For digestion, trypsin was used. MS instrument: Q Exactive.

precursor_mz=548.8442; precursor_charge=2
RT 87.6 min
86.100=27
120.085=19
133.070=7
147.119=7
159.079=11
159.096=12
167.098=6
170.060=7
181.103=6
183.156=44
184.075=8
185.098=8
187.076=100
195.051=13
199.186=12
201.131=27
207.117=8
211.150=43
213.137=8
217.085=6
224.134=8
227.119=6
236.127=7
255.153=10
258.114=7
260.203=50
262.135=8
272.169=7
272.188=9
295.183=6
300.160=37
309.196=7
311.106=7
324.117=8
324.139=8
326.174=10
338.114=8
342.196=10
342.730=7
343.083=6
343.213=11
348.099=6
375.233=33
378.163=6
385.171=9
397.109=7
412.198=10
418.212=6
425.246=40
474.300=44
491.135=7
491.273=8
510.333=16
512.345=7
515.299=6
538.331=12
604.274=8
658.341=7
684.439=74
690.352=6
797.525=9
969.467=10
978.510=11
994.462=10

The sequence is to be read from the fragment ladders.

For the precursor at m/z 548.8442 in charge state 2+, the neutral mass is 1095.674 Da.

Beginning at water plus a proton (19.018), read the y ions from the C-terminus:
y1 147.119: +128.101 = K
y2 260.203: +113.084 = L/I
y3 375.233: +115.030 = D
y4 474.300: +99.067 = V
y6 684.439: +210.139 = a gap that fits L/I + P (order open)
y7 797.525: +113.086 = L/I
What remains between the final y ion and the whole peptide (MH+)? 299.16 = a gap that fits L/I + W (order open)

We read the b series from the N-terminus, starting from a proton (1.007):
b(n) 187.076: +186.069 = a gap that fits W, or A + D, or E + G (order open)
b(n) 300.160: +113.084 = L/I

From these steps alone: <gap 186.069>LL<gap 210.139>VDLK. L is written for L/I.

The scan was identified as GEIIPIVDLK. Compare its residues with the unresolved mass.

186.069 = GE (calculated 186.064)
210.139 = PI (calculated 210.137)
Its calculated mass is 1095.654 Da, and the precursor gives 1095.674.

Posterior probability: 0.99
Peak labels: 187.08 = b2 | 684.44 = y6 | 260.20 = y2 | 474.30 = y4 | 425.25 = internal PIVD | 300.16 = b3 | 375.23 = y3 | 86.10 = imm(L/I) | 538.33 = internal PIVDL | 159.08 = a2 | 797.53 = y7 | 342.73 = y6(2+) | 147.12 = y1 | 272.17 = a3